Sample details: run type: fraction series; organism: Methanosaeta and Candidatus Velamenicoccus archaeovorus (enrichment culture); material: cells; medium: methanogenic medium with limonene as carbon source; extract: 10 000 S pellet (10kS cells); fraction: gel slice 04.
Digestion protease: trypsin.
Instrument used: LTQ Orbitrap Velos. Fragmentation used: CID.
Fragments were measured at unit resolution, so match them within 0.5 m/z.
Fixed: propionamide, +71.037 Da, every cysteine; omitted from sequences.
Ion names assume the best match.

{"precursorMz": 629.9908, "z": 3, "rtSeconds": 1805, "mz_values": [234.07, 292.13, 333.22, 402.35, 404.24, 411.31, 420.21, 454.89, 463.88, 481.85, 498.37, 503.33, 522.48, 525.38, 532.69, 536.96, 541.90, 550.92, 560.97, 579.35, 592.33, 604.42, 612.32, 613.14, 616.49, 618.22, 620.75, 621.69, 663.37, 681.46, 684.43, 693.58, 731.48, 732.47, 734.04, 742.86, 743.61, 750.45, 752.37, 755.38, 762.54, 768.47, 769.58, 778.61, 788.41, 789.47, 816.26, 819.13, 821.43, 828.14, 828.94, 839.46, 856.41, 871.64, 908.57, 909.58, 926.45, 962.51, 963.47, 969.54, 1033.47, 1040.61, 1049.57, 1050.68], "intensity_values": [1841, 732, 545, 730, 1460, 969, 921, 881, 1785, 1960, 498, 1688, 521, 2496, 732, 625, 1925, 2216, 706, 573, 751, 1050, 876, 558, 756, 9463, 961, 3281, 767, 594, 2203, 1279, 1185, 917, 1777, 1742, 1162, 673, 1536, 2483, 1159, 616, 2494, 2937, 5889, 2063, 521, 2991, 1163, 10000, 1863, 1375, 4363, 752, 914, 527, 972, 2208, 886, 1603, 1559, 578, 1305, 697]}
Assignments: 234.07 [y2+] | 333.22 [y3+] | 404.24 [y4+] | 420.21 [b8++] | 454.89 [b9-H2O++] | 463.88 [b9++] | 481.85 [y9++] | 503.33 [y5+] | 525.38 [y10++] | 541.90 [b10-H2O++] | 550.92 [b10++] | 560.97 [y11++] | 579.35 [b11++] | 592.33 [b5-H2O+] | 604.42 [y12++] | 616.49 [y6+] | 663.37 [b6-H2O+] | 681.46 [b6+] | 684.43 [b13-H2O++] | 693.58 [b13++] | 731.48 [y7+] | 734.04 [b14-H2O++] | 742.86 [b14++] | 750.45 [b7-H2O+] | 768.47 [b7+] | 769.58 [b15-H2O++] | 778.61 [b15++] | 788.41 [y8+] | 789.47 [y8+ iso1] | 816.26 [y16++] | 819.13 [b16-H2O++] | 821.43 [b8-H2O+] | 828.14 [b16++] | 839.46 [b8+] | 926.45 [b9+] | 962.51 [y9+] | 963.47 [y9+ iso1] | 1049.57 [y10+] | 1050.68 [y10+ iso1]
Possible sequences:
* EQRPVASASCGDIVAVSK (secure, 99%)
Chemical formula: C78H134N24O28S | Theoretical neutral mass: 1886.9520 Da | Error: -0.8 ppm | Share of listed intensity explained: 63% | Cleavages seen: 12 of 17 | Residues the ladder does not order: E1-Q2, R3-A6, S17-K18